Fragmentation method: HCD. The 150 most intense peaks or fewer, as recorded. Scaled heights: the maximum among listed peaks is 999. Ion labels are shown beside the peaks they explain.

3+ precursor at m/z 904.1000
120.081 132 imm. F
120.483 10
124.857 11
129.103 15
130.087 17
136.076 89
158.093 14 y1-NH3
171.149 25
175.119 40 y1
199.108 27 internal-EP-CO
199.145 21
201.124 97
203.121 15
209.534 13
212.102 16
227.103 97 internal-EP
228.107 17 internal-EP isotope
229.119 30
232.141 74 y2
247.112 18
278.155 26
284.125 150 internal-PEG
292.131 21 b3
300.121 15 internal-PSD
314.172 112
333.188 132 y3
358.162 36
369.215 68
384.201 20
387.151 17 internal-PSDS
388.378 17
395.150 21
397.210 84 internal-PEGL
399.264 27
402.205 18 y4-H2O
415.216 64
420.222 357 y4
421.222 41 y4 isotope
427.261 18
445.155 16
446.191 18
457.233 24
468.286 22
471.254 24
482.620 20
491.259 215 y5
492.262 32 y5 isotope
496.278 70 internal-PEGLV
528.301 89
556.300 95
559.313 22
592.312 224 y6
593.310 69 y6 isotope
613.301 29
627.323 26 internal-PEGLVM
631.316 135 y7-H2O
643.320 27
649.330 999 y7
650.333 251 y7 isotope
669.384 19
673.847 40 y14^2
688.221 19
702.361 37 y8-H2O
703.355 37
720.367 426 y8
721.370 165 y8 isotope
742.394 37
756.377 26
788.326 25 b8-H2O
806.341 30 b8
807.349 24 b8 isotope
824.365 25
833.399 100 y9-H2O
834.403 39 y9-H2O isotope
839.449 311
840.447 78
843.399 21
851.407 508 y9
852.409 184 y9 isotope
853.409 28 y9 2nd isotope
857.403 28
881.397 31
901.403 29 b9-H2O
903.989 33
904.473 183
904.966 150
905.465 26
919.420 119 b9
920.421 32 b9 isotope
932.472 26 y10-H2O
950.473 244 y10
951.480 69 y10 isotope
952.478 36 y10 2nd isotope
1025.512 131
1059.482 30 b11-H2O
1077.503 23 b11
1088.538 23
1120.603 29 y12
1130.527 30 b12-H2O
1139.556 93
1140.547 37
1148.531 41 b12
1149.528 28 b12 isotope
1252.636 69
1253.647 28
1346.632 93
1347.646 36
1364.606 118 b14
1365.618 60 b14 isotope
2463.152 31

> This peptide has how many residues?
Residues: 28.

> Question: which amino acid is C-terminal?
R, that is, arginine.

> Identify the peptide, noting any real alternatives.
SGFPSDSQLGTASEPEGLVMAGTASTGR - probable

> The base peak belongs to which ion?
The peak at m/z 649.330 belongs to y7, i.e. the last 7 residues (GTASTGR), charge 1+.